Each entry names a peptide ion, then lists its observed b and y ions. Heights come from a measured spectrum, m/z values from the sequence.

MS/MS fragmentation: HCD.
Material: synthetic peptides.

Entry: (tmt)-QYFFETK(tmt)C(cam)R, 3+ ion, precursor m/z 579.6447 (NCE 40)
120.0811	100	imm(F)
175.1190	64	y_1
335.1496	10	y_2
358.2288	68	b_1
397.2312	21	y_4++
521.2921	81	b_2
535.2867	8	y_6++
608.8209	13	y_7++
668.3605	61	b_3
690.3526	18	y_8++
701.8922	6	b_7++
781.9075	14	b_8++
793.4552	13	y_4
815.4290	26	b_4
922.4977	14	y_5
944.4716	15	b_5
1069.5662	15	y_6
1216.6346	14	y_7
1379.6979	15	y_8

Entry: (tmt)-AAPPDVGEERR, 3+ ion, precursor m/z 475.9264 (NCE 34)
166.1137	20	y_2++
175.1190	7	y_1
230.6350	9	y_3++
301.2073	4	b_1
323.6670	3	y_5++
331.2201	2	y_2
372.2444	25	b_2
373.2012	100	y_6++
469.2972	2	b_3
527.7675	4	y_9++
563.2860	2	y_10++
589.3052	1	y_4
626.3302	2	b_10++
646.3267	2	y_5
681.3769	18	b_5
1095.5520	1	b_9

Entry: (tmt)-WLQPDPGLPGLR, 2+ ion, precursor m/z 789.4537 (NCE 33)
175.1190	4	y_1
416.2495	14	b_1
442.2773	4	y_4
529.3336	11	b_2
657.3922	19	b_3
709.4355	100	y_7
869.4719	47	b_5
921.5153	5	y_9
1023.5461	1	b_7
1049.5739	2	y_10
1136.6301	2	b_8
1162.6578	3	y_11

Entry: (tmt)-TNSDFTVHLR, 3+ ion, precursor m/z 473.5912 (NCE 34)
175.1190	20	y_1
213.1346	26	y_3++
262.6688	10	y_4++
288.2030	22	y_2
313.1927	8	y_5++
331.2179	8	b_1
386.7269	7	y_6++
425.2619	67	y_3
445.2608	22	b_2
524.3303	50	y_4
532.2928	19	b_3
625.3780	45	y_5
647.3198	100	b_4
772.4464	12	y_6
794.3882	18	b_5
887.4734	2	y_7
895.4359	10	b_6
994.5043	2	b_7

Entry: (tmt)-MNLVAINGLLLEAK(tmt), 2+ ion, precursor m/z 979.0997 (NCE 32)
361.2107	29	b_1
376.2757	44	y_1
447.3128	61	y_2
475.2536	38	b_2
576.3555	41	y_3
588.3377	69	b_3
687.4061	100	b_4
689.4395	35	y_4
758.4432	80	b_5
802.5236	33	y_5
871.5273	59	b_6
915.6076	9	y_6
972.6291	35	y_7
985.5702	26	b_7
1042.5917	19	b_8
1086.6720	68	y_8
1155.6758	27	b_9
1199.7561	34	y_9
1268.7598	23	b_10
1270.7932	72	y_10
1369.8616	27	y_11
1381.8439	14	b_11
1482.9457	10	y_12
1510.8865	21	b_12
1581.9236	8	b_13
1596.9886	15	y_13

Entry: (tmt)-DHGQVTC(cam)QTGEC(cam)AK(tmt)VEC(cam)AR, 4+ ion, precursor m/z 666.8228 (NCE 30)
175.1190	2	y_1
241.6317	2	b_2++
270.1424	1	b_3++
334.1717	27	b_4++
345.1971	2	b_1
383.7059	12	b_5++
406.1867	2	y_3
434.2297	5	b_6++
482.2561	3	b_2
496.2814	1	y_6++
514.2451	3	b_7++
531.8000	2	y_7++
535.2293	1	y_4
539.2775	4	b_3
578.2744	3	b_8++
599.9463	3	y_13+++
611.8153	5	y_8++
628.7982	3	b_9++
634.2977	4	y_5
657.3089	2	b_10++
666.6517	27	y_15+++
667.3361	100	b_4
676.3366	3	y_9++
704.8474	20	y_10++
755.3712	21	y_11++
766.4045	5	b_5
819.4005	13	y_12++
867.4522	2	b_6
899.4158	20	y_13++
949.9396	15	y_14++
999.4739	4	y_15++

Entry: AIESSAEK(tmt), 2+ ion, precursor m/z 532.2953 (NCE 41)
185.1284	68	b_2
314.1711	7	b_3
376.2757	100	y_1
505.3183	76	y_2
576.3555	56	y_3
663.3875	49	y_4
750.4195	69	y_5
879.4621	34	y_6

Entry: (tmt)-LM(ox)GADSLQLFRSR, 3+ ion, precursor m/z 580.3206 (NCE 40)
175.1190	28	y_1
209.6297	1	y_3++
262.1510	18	y_2
283.1639	3	y_4++
339.7059	6	y_5++
343.2543	22	b_1
403.7352	7	y_6++
418.2521	3	y_3
460.2773	11	y_7++
490.2897	4	b_2
503.7932	100	y_8++
547.3112	12	b_3
561.3067	5	y_9++
565.3205	9	y_4
596.8253	5	y_10++
625.3360	21	y_11++
678.4045	9	y_5
733.3752	13	b_5
739.4053	4	b_11++
806.4631	8	y_6
820.4072	12	b_6
919.5472	2	y_7
933.4913	3	b_7
1006.5792	4	y_8
1061.5498	3	b_8
1121.6062	2	y_9
1249.6648	1	y_11

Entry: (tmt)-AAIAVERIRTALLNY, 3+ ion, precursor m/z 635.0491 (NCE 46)
182.0812	35	y_1
296.1241	14	y_2
301.2073	50	b_1
372.2444	90	b_2
470.7925	23	b_7++
485.3285	85	b_3
556.3656	100	b_4
560.3353	9	y_9++
605.3851	6	b_9++
655.4340	42	b_5
655.9089	12	b_10++
691.4275	15	b_11++
747.9695	12	b_12++
784.4766	30	b_6
804.5115	3	b_13++
850.4781	3	y_7
940.5778	3	b_7
963.5622	7	y_8

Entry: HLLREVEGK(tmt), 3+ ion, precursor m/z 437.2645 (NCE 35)
251.1503	20	b_2
260.6714	6	b_4++
325.1927	7	b_5++
331.2077	2	y_4++
364.2343	2	b_3
374.7269	2	b_6++
376.2757	25	y_1
433.2972	29	y_2
439.2481	2	b_7++
473.7796	7	y_6++
520.3354	1	b_4
530.3217	63	y_7++
562.3398	24	y_3
586.8636	100	y_8++
649.3780	2	b_5
661.4082	8	y_4
748.4464	1	b_6
790.4508	10	y_5
877.4890	2	b_7
934.5105	1	b_8